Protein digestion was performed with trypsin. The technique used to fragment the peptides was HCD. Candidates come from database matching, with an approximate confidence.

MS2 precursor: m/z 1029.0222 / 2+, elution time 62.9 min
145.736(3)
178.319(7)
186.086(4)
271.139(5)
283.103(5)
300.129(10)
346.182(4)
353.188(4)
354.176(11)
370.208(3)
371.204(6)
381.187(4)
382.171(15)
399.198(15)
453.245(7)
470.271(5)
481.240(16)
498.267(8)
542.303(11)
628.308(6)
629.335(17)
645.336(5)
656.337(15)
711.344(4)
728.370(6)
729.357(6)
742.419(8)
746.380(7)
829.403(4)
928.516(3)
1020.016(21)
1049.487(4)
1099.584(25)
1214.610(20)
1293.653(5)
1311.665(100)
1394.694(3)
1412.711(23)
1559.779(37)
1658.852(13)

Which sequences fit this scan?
{"QGNVVFTPDGNSVISPVGNR": 0.99}

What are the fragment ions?
186.086 b2; 271.139 internal GNV; 283.103 b3-NH3; 300.129 b3; 346.182 y3; 370.208 internal GNVV; 371.204 a4; 381.187 b4-H2O; 382.171 b4-NH3; 399.198 b4; 470.271 a5; 481.240 b5-NH3; 498.267 b5; 542.303 y5; 628.308 b6-NH3; 629.335 y6; 645.336 b6; 656.337 y13++; 728.370 b7-H2O; 729.357 b7-NH3; 742.419 y7; 746.380 b7; 928.516 y9; 1020.016 p-H2O++; 1099.584 y11; 1214.610 y12; 1293.653 y13-H2O; 1311.665 y13; 1394.694 y14-H2O; 1412.711 y14; 1559.779 y15; 1658.852 y16

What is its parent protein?
Putative WD repeat protein (FGENESH: predicted gene_16.119, A0A0K3CRA4, Rhodotorula toruloides), residues 32 to 51; the same sequence is also encoded elsewhere (other genes: 1).